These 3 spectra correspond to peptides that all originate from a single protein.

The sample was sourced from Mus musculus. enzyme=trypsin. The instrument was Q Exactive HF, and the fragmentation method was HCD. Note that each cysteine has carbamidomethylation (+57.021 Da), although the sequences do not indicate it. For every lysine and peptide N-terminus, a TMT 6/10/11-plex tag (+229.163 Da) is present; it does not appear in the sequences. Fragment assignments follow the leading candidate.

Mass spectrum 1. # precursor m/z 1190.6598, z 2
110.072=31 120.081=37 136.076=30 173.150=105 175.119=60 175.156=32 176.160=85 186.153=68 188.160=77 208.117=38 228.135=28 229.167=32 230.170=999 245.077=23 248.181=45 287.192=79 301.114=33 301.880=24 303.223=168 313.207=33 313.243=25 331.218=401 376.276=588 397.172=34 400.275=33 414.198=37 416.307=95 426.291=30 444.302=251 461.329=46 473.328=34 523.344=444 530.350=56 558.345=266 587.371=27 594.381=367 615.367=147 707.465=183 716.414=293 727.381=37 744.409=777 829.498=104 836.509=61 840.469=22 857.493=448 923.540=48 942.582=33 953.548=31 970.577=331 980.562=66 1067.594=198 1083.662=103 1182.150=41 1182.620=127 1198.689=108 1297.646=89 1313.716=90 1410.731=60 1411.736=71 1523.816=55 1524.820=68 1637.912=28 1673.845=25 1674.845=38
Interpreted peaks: F immonium 120.081; int. LN 228.135; intact tag 230.170; int. NGE 301.114; a1+ 303.223; b1+ 331.218; y1+ 376.276; int. LNGE 414.198; a2+ 416.307; b2-H2O+ 426.291; b2+ 444.302; y2+ 523.344; a3+ 530.350; b3+ 558.345; a4+ 587.371; y3+ 594.381; b4+ 615.367; y4+ 707.465; a5+ 716.414; b5-NH3+ 727.381; b5+ 744.409; a6+ 829.498; y5+ 836.509; b6-NH3+ 840.469; b6+ 857.493; y6+ 923.540; a7+ 942.582; b7-NH3+ 953.548; b7+ 970.577; y7+ 980.562; y8+ 1067.594; b8+ 1083.662; precursor-NH3++ 1182.150; y9+ 1182.620; b9+ 1198.689; y10+ 1297.646; b10+ 1313.716; y11+ 1410.731; y11+ iso1 1411.736; y12+ 1523.816; y12+ iso1 1524.820; b14+ 1673.845; b14+ iso1 1674.845
Top candidate: TLNGEILLDDSGSELAFK (confidence 99%)

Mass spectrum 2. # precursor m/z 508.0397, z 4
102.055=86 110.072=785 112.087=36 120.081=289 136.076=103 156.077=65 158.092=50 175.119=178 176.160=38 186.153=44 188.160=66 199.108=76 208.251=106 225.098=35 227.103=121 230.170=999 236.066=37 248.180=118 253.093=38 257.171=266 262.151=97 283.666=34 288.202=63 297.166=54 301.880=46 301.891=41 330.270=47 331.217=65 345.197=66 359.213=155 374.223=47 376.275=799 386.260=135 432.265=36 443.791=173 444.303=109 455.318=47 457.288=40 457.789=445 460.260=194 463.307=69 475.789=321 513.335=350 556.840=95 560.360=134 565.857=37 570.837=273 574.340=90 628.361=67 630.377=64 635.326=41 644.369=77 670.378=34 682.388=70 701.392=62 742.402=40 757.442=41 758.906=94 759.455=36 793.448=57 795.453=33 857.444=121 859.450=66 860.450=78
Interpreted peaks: E immonium 102.055; H immonium 110.072; F immonium 120.081; int. TP 199.108; int. N[+0.9840]H-CO 225.098; int. PE 227.103; intact tag 230.170; int. N[+0.9840]H 253.093; y2++ 257.171; y5+++ 297.166; a1+ 331.217; b1+ 359.213; y1+ 376.275; a2+ 432.265; int. PK 455.318; b4++ 457.789; b2+ 460.260; y2+ 513.335; b6++ 570.837; y3+ 628.361; b7++ 644.369; b8++ 701.392; y4+ 742.402; b9++ 758.906
Top candidate: ETPKPEFNN[+0.9840]HK (confidence 98%)

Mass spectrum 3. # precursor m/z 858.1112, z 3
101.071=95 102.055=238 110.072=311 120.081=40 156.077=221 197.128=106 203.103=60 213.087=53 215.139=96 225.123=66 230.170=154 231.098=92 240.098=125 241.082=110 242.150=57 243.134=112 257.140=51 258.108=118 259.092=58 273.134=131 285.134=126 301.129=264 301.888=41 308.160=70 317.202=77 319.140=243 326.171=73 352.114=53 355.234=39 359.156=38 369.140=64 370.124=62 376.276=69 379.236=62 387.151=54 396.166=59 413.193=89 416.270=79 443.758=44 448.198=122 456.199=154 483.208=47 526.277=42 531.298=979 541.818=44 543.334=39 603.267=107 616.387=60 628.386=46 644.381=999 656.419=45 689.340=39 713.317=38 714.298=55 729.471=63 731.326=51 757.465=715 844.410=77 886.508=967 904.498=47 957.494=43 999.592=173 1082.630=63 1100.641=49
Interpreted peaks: Q immonium 101.071; E immonium 102.055; H immonium 110.072; F immonium 120.081; y1+ 156.077; int. LT-H2O 197.128; int. TE-CO 203.103; int. TE-H2O 213.087; int. LT 215.139; int. LE-H2O 225.123; intact tag 230.170; int. TE 231.098; int. EQ-H2O 240.098; int. EE-H2O 241.082; int. LQ 242.150; int. LE 243.134; int. FH-CO 257.140; int. EQ 258.108; int. EE 259.092; int. FH 285.134; y2-H2O+ 301.129; b1+ 317.202; y2+ 319.140; int. LLQ 355.234; int. TEQ 359.156; int. EQE-H2O 369.140; int. EQE 387.151; int. QFH 413.193; b2+ 416.270; int. FHY 448.198; y3+ 456.199; int. LQFH 526.277; b3+ 531.298; y4+ 603.267; a4+ 616.387; b4+ 644.381; y5-NH3+ 714.298; a5+ 729.471; y5+ 731.326; b5+ 757.465; y6+ 844.410; b6+ 886.508; y7+ 957.494; b7+ 999.592; b8-H2O+ 1082.630; b8+ 1100.641
Top candidate: SVDILELTEQEELLQFHYH (confidence 99%)

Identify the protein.
Ryanodine receptor 2 (Ryr2, E9Q401).